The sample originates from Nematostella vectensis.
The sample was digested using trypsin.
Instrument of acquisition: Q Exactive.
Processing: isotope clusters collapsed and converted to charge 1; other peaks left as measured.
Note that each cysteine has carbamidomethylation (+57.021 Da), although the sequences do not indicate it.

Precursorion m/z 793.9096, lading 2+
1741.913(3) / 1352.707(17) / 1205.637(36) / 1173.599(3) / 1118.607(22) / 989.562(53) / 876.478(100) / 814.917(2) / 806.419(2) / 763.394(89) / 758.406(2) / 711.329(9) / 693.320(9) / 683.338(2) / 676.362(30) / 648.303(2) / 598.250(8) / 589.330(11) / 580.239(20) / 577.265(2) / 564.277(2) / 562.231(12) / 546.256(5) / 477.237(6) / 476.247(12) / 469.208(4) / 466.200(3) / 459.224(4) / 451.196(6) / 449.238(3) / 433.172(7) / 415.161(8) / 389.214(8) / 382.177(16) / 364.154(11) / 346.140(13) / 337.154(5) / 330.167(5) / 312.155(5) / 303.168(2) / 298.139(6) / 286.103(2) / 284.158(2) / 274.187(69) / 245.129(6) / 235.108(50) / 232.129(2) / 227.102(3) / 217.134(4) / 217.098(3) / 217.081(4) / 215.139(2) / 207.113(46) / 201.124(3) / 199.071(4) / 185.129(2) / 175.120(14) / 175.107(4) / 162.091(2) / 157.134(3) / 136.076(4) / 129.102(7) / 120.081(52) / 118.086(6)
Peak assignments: 120.081 [F immonium] | 175.120 [y1] | 199.071 [SE-H2O internal] | 201.124 [IS internal] | 207.113 [a2] | 217.081 [SE internal] | 217.098 [b2-H2O] | 235.108 [b2] | 274.187 [y2] | 312.155 [SEI-H2O internal] | 330.167 [SEI internal] | 382.177 [b3] | 389.214 [y3] | 451.196 [b4-H2O] | 459.224 [y4-NH3] | 469.208 [b4] | 476.247 [y4] | 477.237 [FSEI internal] | 580.239 [b5-H2O] | 589.330 [y5] | 598.250 [b5] | 676.362 [y6] | 683.338 [a6] | 693.320 [b6-H2O] | 711.329 [b6] | 763.394 [y7] | 876.478 [y8] | 989.562 [y9] | 1118.607 [y10] | 1205.637 [y11] | 1352.707 [y12]
ID: SFFSEIISSISDVR
Match probability: 0.99
Other candidates: n/a
Modified residues: none
Molecular formula: C71H111N17O24
Calculated mass: 1585.7988 Da
Error: +3.7 ppm
Explained intensity: 84%
Taxon: Nematostella vectensis